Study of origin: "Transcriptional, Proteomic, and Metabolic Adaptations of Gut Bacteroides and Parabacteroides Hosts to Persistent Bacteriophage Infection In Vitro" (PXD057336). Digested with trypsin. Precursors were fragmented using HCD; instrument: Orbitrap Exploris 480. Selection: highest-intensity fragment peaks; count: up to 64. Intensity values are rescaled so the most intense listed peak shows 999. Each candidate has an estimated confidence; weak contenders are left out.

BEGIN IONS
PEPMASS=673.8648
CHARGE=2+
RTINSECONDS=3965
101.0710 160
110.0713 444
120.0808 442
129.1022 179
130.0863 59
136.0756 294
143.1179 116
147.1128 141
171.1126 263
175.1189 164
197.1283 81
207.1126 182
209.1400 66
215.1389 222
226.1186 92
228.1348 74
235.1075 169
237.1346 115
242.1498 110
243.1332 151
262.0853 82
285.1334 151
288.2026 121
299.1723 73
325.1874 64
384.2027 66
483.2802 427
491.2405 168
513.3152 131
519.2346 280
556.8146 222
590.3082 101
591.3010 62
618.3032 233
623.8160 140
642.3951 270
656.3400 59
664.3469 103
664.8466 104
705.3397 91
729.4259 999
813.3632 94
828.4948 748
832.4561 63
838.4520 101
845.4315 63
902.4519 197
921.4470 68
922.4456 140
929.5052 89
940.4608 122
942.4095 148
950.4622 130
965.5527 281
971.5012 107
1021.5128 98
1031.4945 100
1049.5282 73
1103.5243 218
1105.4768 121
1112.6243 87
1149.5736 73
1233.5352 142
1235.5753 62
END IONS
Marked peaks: 729.4259 = y7, 828.4948 = y8, 110.0713 = immonium H, 120.0808 = immonium F, 483.2802 = y9^2, 136.0756 = immonium Y, 965.5527 = y9, 519.2346 = b4, 642.3951 = y6, 618.3032 = b5, 556.8146 = y10^2, 207.1126 = a2, 235.1075 = b2, 491.2405 = a4, 175.1189 = y1, 285.1334 = internal FH, 288.2026 = y2, 237.1346 = internal HV, 590.3082 = a5, 705.3397 = b6, 1112.6243 = y10, 209.1400 = internal HV-28, 384.2027 = internal FHV
Interpretation: AYFHVSPSIGIR
Match confidence: 0.99
Runners-up: none close
Mods: none
Error: +0.6 ppm
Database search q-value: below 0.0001
Order not fixed by the main ion series: A1-Y2, P7-G10
Likely interfering peptide: IGFEGGQM(ox)PIQR [z=2] - 171.1126 = b2, 513.3152 = y4, 845.4315 = y7, 902.4519 = y8, 1031.4945 = y9